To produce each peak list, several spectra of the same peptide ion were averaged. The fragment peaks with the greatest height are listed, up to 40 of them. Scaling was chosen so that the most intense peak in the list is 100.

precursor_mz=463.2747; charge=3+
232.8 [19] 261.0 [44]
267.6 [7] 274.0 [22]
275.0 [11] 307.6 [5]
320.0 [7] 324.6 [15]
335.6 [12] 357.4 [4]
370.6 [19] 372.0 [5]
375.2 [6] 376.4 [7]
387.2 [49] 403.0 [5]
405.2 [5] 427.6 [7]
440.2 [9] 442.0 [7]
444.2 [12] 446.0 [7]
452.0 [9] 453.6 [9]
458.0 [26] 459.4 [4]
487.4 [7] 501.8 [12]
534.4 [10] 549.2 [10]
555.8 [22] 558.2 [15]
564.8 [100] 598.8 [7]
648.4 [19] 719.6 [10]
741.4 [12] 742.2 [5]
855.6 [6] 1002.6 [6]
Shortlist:
  FLPTPIANFLVR | secure, 99%
PTMs: none
Chemical formula: C68H106N16O15
Matched intensity: 61%
Bond coverage: 7 of 11
From protein: All-trans-retinol 13,14-reductase (retsat, Q5BLE8)
Protein positions: 208-219
Matched peaks:
| m/z | ion |
|---|---|
| 274.0 | y2 |
| 387.2 | y3 |
| 534.4 | y4 |
| 267.6 | y4^2 |
| 648.4 | y5 |
| 324.6 | y5^2 |
| 719.6 | y6 |
| 564.8 | y10^2 |
| 261.0 | b2 |
| 459.4 | b4 |
| 335.6 | b6^2 |
| 370.6 | b7^2 |
| 558.2 | b10^2 |
| 555.8 | y10-NH3^2 or y10-H2O^2 |

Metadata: Species of origin: Danio rerio. Fragmentation mode: CID. Expect fragment mass errors of up to 0.5 m/z.